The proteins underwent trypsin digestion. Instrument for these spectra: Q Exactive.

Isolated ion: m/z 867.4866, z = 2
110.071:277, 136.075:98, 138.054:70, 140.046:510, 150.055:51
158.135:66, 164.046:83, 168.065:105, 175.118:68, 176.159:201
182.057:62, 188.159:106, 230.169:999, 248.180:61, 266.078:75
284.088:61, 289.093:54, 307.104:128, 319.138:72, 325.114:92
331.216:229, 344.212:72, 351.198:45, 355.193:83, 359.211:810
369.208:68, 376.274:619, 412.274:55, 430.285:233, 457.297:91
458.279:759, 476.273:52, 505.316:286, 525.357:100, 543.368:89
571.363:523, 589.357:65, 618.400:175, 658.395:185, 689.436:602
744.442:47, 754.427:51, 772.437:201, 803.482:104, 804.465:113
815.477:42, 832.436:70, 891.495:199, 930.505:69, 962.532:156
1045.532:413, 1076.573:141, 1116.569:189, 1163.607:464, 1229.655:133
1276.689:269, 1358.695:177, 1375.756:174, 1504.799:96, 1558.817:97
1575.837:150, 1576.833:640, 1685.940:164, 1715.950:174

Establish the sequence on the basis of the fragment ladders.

The precursor ion (m/z 867.4866, charge 2+) has a neutral mass of 1732.959 Da.

y ladder (C-terminus first), start = water + proton (19.018):
y1 376.274: +357.256 = K(+229.16)
y2 505.316: +129.042 = E
y3 618.400: +113.084 = L/I
y4 689.436: +71.036 = A
y5 804.465: +115.029 = D
y6 891.495: +87.030 = S
y7 962.532: +71.037 = A
y8 1076.573: +114.041 = N
y9 1163.607: +87.034 = S
y10 1276.689: +113.082 = L/I
y11 1375.756: +99.067 = V
Delta mass, final y ion to intact peptide (MH+): 358.21 = E with the terminal +229.16

The b series goes from the N-terminus, and its starting value is a proton (1.007):
b1 359.211: +358.204 = E with the terminal +229.16
b2 458.279: +99.068 = V
b3 571.363: +113.084 = L/I
b4 658.395: +87.032 = S
b5 772.437: +114.042 = N
b7 930.505: +158.068 = a mass that would fit A + S, or G + T
b8 1045.532: +115.027 = D
b9 1116.569: +71.037 = A
b10 1229.655: +113.086 = L/I
b11 1358.695: +129.040 = E
MH+ less water exceeds the last b ion by 357.26, corresponding to K(+229.16)

The match is [+229.1629]-EVISNASDALEK[+229.1629] (calculated mass 1732.961 Da). These steps cannot tell L from I.

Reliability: near certain, 99%
Assignments:
- cleaved tag, 230.17
- a1, 331.22
- b1, 359.21
- y1, 376.27
- a2, 430.29
- b2, 458.28
- y2, 505.32
- a3, 543.37
- b3, 571.36
- y3, 618.40
- b4, 658.40
- y4, 689.44
- a5, 744.44
- b5-H2O, 754.43
- b5, 772.44
- y5, 804.47
- y6, 891.50
- b7, 930.51
- y7, 962.53
- b8, 1045.53
- y8, 1076.57
- b9, 1116.57
- y9, 1163.61
- b10, 1229.66
- y10, 1276.69
- b11, 1358.70
- y11, 1375.76